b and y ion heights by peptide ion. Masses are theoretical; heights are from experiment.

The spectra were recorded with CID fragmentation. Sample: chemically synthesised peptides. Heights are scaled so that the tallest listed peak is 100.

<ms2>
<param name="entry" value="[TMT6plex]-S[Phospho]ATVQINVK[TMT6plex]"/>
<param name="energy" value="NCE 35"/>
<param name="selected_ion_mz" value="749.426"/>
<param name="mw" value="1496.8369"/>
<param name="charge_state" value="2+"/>
<mz>376.276 397.169 468.206 475.344 551.345 569.253 589.387 668.322 702.471 796.380 830.530 909.464 929.598 1023.507 1030.646 1101.683 1122.576</mz>
<y>77 31 5 30 30 4 74 19 86 28 100 29 56 18 38 59 31</y>
<assignment>"y1" "b1" "b2" "y2" "y8(2+)" "b3" "y3" "b4" "y4" "b5" "y5" "b6" "y6" "b7" "y7" "y8" "b8"</assignment>
</ms2>

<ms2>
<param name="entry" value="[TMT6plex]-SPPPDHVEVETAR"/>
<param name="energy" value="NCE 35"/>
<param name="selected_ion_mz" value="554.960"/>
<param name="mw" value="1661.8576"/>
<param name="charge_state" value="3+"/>
<mz>175.119 317.202 347.204 414.255 430.727 470.746 476.246 480.261 511.308 528.259 544.782 575.315 576.786 594.317 625.312 658.838 673.839 704.357 709.362 723.387 744.880 803.426 860.446 940.485 1055.512 1152.564</mz>
<y>1 7 5 2 100 28 8 26 2 1 10 19 6 8 4 4 8 69 1 39 1 29 2 2 1 1</y>
<assignment>"y1" "b1" "y3" "b2" "b6(2+)" "y8(2+)" "y4" "b7(2+)" "b3" "y9(2+)" "b8(2+)" "y5" "y10(2+)" "b9(2+)" "y11(2+)" "b10(2+)" "y12(2+)" "y6" "b11(2+)" "b5" "b12(2+)" "y7" "b6" "y8" "y9" "y10"</assignment>
</ms2>

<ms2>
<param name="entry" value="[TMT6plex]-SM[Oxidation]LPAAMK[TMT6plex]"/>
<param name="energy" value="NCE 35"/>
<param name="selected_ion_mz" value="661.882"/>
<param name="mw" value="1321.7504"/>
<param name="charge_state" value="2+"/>
<mz>317.202 373.725 376.276 464.238 507.316 577.322 578.353 649.390 745.412 746.443 816.449 859.527 947.489 1006.563</mz>
<y>10 2 16 15 15 34 18 4 9 100 9 14 8 4</y>
<assignment>"b1" "y5(2+)" "y1" "b2" "y2" "b3" "y3" "y4" "b5" "y5" "b6" "y6" "b7" "y7"</assignment>
</ms2>